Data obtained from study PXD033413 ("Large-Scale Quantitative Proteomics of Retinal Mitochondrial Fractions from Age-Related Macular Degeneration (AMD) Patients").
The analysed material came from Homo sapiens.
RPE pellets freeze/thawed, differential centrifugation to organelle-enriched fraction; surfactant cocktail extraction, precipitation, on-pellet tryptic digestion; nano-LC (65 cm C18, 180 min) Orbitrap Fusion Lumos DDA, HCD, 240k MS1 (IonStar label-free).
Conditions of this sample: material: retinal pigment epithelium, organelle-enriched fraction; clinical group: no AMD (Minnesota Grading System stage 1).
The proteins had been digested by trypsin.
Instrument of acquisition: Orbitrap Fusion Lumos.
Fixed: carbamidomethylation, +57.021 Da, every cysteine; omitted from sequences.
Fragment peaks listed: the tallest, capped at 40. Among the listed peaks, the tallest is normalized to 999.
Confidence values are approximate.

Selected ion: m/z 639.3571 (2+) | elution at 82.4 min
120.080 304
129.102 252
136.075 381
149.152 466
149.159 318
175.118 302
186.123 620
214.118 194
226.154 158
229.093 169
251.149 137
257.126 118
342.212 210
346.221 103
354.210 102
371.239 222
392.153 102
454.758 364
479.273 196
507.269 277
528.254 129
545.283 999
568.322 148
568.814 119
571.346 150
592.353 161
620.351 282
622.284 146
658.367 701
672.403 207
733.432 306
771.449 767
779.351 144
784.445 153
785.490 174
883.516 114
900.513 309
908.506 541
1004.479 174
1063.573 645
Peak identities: y1 at 175.118, y4 at 545.283, y5 at 658.367, y6 at 771.449, y7 at 908.506, y7^2 at 454.758, y10^2 at 568.322, b4 at 257.126, b6 at 507.269, b7 at 620.351, b8 at 733.432, y4-NH3 at 528.254, a6 at 479.273, a7 at 592.353, internal-LH at 251.149
Match: AAGGLHLLPWSR
Confidence: 99%
PTMs: none
Error: -3.4 ppm
Explained intensity: 48%
Bonds covered: 7 of 11
Protein match: Uncharacterized protein KIAA2013 (KIAA2013, Q8IYS2)
Protein positions: 43-54
Measured neutral mass: 1276.700 Da
Stretches of unproven order: P9-S11